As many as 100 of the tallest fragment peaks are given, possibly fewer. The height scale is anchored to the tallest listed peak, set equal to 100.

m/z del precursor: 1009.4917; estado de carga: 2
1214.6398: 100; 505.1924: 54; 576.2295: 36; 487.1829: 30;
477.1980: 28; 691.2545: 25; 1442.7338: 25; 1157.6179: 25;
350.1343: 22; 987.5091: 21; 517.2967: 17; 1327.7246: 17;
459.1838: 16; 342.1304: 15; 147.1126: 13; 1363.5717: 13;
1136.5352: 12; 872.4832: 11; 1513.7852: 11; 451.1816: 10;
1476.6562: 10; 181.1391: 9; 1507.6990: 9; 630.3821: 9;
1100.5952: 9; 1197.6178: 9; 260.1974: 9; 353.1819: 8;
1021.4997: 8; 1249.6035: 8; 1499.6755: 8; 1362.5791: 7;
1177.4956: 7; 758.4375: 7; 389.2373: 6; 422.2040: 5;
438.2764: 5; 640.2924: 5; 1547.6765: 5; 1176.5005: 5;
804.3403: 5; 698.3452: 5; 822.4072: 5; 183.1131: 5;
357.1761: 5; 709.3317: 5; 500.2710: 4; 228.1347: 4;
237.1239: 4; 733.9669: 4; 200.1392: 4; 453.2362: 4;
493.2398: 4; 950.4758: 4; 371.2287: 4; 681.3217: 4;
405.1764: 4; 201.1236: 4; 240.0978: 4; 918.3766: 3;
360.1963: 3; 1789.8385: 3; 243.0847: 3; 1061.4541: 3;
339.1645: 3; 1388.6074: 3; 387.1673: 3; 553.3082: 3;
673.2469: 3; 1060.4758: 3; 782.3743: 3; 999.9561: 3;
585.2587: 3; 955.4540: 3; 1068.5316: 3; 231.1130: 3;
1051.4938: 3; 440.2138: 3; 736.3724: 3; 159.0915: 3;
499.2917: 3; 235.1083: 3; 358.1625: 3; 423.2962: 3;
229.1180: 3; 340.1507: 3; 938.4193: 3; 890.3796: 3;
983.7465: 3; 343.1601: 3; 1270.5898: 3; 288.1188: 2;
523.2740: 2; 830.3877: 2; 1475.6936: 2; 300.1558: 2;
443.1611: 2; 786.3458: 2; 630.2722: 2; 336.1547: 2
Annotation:
  147.1126 y1
  201.1236 internal DI-CO
  228.1347 internal IGG
  229.1180 internal DI
  235.1083 internal YA
  260.1974 y2
  300.1558 internal ADI
  336.1547 internal TYA
  342.1304 b3
  343.1601 internal LDN
  350.1343 internal YAD
  357.1761 internal ADIG
  371.2287 y3-H2O
  389.2373 y3
  451.1816 internal TYAD
  477.1980 a4
  487.1829 b4-H2O
  499.2917 y4-H2O
  500.2710 y4-NH3
  505.1924 b4
  517.2967 y4
  576.2295 b5
  630.3821 y5
  673.2469 b6-H2O
  691.2545 b6
  758.4375 y6
  804.3403 b7
  872.4832 y7
  918.3766 b9
  987.5091 y8
  1100.5952 y9
  1157.6179 y10
  1197.6178 y11-NH3
  1214.6398 y11
  1327.7246 y12
  1388.6074 b13
  1442.7338 y13
  1513.7852 y14
Candidate: [Gln->pyro-Glu]-QETYADIGGLDNQIQEIK (99%)
Modifications: cyclisation to pyroglutamate on the N-terminus; Molecular formula: C87H136N22O33; Precursor mass error: +2.4 ppm; Matched intensity: 66%; Protein match: 26S proteasome regulatory subunit 4 (PSMC1, P62191); Position in protein: 181-198; Species: Homo sapiens; Measured neutral mass: 2016.969 Da; Order not fixed by the main ion series: Q1-T3

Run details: Source species: Homo sapiens. The sample: strain: HCA2-hTert; material: primary fibroblasts; genotype: ATG7 knockout; treatment: heavy SILAC labeling (13C6 Arg, 13C6 Lys); time: 6 days of labeling; medium: SILAC MEM with 15% dialyzed FBS; setting: confluent quiescent culture. Method used for fragmentation: HCD.